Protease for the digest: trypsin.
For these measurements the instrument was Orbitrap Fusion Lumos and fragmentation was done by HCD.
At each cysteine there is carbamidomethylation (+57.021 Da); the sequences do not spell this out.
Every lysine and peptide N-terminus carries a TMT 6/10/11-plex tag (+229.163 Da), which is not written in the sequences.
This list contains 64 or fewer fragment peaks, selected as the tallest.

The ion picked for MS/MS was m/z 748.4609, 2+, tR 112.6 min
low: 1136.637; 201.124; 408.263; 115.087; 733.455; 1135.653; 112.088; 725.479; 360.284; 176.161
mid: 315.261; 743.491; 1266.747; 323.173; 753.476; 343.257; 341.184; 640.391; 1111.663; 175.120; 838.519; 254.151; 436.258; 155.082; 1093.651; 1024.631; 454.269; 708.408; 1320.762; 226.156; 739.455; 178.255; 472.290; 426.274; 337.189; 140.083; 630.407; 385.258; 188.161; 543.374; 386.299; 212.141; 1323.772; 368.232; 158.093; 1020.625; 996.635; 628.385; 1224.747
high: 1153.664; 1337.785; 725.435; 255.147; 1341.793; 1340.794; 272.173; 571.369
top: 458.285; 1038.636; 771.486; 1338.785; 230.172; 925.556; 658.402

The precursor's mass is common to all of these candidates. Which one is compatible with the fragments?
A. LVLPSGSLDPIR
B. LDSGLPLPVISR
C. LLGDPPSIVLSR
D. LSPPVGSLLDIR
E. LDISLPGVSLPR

E. The matched b and y ions number 6 for A, 6 for B, 6 for C, 3 for D and 18 for E.

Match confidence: 99%
Fragment matches: b2 = 458.285; y10 = 1038.636; b5 = 771.486; cleaved tag = 230.172; b7 = 925.556; b4 = 658.402; y11 = 1153.664; y7 = 725.435; y2-NH3 = 255.147; y2 = 272.173; b3 = 571.369; a1 = 315.261; a5 = 743.491; b5-H2O = 753.476; b1 = 343.257; int(PGVS) = 341.184; b4-H2O = 640.391; b9 = 1111.663; y1 = 175.120; y8 = 838.519; int(PGV) = 254.151; int(PG) = 155.082; b9-H2O = 1093.651; b8 = 1024.631; int(PGVSL) = 454.269; y7-NH3 = 708.408; precursor-H2O^2 = 739.455; y4 = 472.290; a4 = 630.407; y3 = 385.258; a3 = 543.374; y3-NH3 = 368.232; y1-NH3 = 158.093; y10-H2O = 1020.625; a8 = 996.635; y6 = 628.385; b10 = 1224.747; y11-NH3 = 1136.637; int(IS) = 201.124; y11-H2O = 1135.653; imm(R-NH3) = 112.088